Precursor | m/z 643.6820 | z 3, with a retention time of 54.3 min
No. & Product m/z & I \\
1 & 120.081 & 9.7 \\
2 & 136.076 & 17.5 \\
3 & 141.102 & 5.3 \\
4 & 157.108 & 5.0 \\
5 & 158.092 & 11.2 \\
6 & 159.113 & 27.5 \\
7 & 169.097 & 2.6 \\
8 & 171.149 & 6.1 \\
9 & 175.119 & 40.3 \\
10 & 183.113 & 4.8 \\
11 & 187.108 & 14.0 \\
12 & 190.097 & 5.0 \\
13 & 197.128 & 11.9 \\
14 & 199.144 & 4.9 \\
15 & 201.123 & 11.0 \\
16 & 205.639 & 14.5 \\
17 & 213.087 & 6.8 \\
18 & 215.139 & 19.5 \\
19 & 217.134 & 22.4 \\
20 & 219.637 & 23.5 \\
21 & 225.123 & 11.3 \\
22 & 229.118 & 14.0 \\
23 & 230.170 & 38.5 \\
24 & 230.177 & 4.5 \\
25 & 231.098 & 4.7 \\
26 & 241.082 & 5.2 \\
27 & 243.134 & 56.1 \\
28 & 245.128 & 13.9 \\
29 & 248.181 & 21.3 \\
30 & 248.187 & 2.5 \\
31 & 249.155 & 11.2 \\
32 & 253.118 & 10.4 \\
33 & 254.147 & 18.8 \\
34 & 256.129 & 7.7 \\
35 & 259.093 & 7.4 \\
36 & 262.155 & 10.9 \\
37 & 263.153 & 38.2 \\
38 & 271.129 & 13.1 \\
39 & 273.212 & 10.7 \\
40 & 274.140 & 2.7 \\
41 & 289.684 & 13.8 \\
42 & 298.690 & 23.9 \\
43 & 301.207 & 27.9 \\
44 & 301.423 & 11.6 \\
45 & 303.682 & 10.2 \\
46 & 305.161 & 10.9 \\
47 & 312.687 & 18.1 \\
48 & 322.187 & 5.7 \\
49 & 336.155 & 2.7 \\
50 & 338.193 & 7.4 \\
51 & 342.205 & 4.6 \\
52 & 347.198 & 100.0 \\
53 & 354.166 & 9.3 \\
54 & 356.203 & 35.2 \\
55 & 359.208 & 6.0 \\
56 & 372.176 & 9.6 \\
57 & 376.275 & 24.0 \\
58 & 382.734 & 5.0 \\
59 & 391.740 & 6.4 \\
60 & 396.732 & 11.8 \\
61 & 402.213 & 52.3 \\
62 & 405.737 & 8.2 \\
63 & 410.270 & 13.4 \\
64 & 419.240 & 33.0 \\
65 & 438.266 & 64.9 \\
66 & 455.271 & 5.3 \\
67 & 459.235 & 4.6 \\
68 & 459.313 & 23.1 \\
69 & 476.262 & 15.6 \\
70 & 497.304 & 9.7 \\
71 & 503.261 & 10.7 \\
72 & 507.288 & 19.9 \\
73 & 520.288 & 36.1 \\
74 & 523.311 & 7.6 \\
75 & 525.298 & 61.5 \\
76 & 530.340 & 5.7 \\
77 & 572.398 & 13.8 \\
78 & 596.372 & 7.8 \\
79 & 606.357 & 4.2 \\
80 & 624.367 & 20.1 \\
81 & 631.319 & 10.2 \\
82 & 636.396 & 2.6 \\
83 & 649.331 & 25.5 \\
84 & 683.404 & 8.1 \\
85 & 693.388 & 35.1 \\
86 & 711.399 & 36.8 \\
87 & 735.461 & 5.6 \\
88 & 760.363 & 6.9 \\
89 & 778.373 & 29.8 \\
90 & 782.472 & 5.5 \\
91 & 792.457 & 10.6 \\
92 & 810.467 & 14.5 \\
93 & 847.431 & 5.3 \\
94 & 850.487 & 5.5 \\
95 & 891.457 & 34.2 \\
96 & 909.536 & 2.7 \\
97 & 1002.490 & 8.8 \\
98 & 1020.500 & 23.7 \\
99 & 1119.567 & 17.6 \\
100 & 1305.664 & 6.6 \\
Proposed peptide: (tmt)-AHSVSVVELEETPFR
Conf.: high, 99%
PTMs: a TMT 6/10/11-plex tag on the N-terminus
Formula: C83[13C]4H138N21[15N]O27
Share of listed intensity explained: 80%
Bond coverage: 14 of 14
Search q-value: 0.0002
Protein match: Apoptosis-inducing factor 3 (Aifm3, Q3TY86)
Position in protein: 355-369
Precursor neutral mass: 1928.024 Da
Order not fixed by the main ion series: none
Annotated peaks:
175.12 → y1 +R
322.19 → y2 +F
419.24 → y3 +P
520.29 → y4 +T
649.33 → y5 +E
778.37 → y6 +E
891.46 → y7 +L
1020.50 → y8 +E
1119.57 → y9 +V
1305.66 → y11 +SV
301.21 → b1 +(tmt)-A
438.27 → b2 +H
219.64 → b2(2+)
525.30 → b3 +S
263.15 → b3(2+)
624.37 → b4 +V
312.69 → b4(2+)
711.40 → b5 +S
356.20 → b5(2+)
810.47 → b6 +V
405.74 → b6(2+)
909.54 → b7 +V
455.27 → b7(2+)
157.11 → y1-H2O
158.09 → y1-NH3
305.16 → y2-NH3
402.21 → y3-NH3
503.26 → y4-NH3
631.32 → y5-H2O
760.36 → y6-H2O
1002.49 → y8-H2O
507.29 → b3-H2O
254.15 → b3-H2O(2+)
606.36 → b4-H2O
303.68 → b4-H2O(2+)
693.39 → b5-H2O
347.20 → b5-H2O(2+)
792.46 → b6-H2O
396.73 → b6-H2O(2+)
273.21 → a1
410.27 → a2
497.30 → a3
596.37 → a4
683.40 → a5
782.47 → a6
159.11 → internal-SV-CO
169.10 → internal-SV-H2O
171.15 → internal-VV-CO
187.11 → internal-SV
199.14 → internal-VV
201.12 → internal-VE-CO
213.09 → internal-ET-H2O
215.14 → internal-EL-CO
217.13 → internal-PF-CO
225.12 → internal-EL-H2O
229.12 → internal-VE
231.10 → internal-ET
241.08 → internal-EE-H2O
243.13 → internal-EL
245.13 → internal-PF
256.13 → internal-SVS-H2O
259.09 → internal-EE
274.14 → internal-SVS
342.21 → internal-VEL
354.17 → internal-ELE-H2O
372.18 → internal-ELE
120.08 → imm(F)
230.17 → whole tag

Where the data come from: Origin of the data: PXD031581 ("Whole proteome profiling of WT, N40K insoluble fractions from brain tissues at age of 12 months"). The sample was sourced from Mus musculus. Sample details: run type: fraction series; material: hippocampus; time: 12 months of age; extract: RIPA-insoluble fraction (8 M urea, 2% SDS); tmt mix: wild type and N40K transgenic; fraction: 36. Proteins were proteolysed with trypsin. Which instrument and fragmentation? Q Exactive HF and HCD.